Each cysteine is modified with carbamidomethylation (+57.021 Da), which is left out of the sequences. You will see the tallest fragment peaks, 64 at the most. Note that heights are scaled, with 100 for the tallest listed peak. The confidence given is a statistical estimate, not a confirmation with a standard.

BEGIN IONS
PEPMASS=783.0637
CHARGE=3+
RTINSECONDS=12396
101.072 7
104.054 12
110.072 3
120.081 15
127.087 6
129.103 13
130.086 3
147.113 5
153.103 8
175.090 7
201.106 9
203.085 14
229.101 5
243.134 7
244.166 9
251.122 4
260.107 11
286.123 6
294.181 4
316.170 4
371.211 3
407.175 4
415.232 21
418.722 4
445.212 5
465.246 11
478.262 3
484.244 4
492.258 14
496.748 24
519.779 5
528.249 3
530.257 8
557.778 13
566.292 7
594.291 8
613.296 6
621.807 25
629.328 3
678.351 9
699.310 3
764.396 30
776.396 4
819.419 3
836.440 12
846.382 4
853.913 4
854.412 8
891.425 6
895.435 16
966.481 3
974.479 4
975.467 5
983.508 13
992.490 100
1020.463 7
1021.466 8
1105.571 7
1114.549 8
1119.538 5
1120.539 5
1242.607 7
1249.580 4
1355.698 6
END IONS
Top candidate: SKLNHNAAFMQIPMGLEGNFK (99%)
PTMs: none
Molecular formula: C104H163N29O29S2
Calculated monoisotopic mass: 2346.1613 Da
Share of listed intensity explained: 72%
Bond coverage: 11 of 20
Species: Homo sapiens
Stretches of unproven order: S1-A8, G15-L16, G18-N19
Fragment assignments: y1 +K (147.113), y2 +F (294.181), y4 +GN (465.246), y5 +E (594.291), y7 +GL (764.396), y8 +M (895.435), y9 +P (992.490), y9(2+) (496.748), y10 +I (1105.571), b8 (836.440), b8(2+) (418.722), b9 +F (983.508), b9(2+) (492.258), b10 +M (1114.549), b10(2+) (557.778), b11 +Q (1242.607), b11(2+) (621.807), b12 +I (1355.698), b12(2+) (678.351), y1-H2O (129.103), y1-NH3 (130.086), y9-H2O (974.479), y9-NH3 (975.467), b8-NH3 (819.419), b9-NH3 (966.481), b11-NH3(2+) (613.296), internal PM-CO (201.106), internal PM (229.101), internal LE (243.134), internal MQ (260.107), internal PMG (286.123), internal FMQ (407.175), internal PMGLE (528.249), immonium Q (101.072), immonium M (104.054), immonium H (110.072), immonium F (120.081)

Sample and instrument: The specimen is from Homo sapiens. Recorded for this sample: material: cell line; strain: PEO1. Protein digestion was performed with trypsin. Fragmentation type: HCD.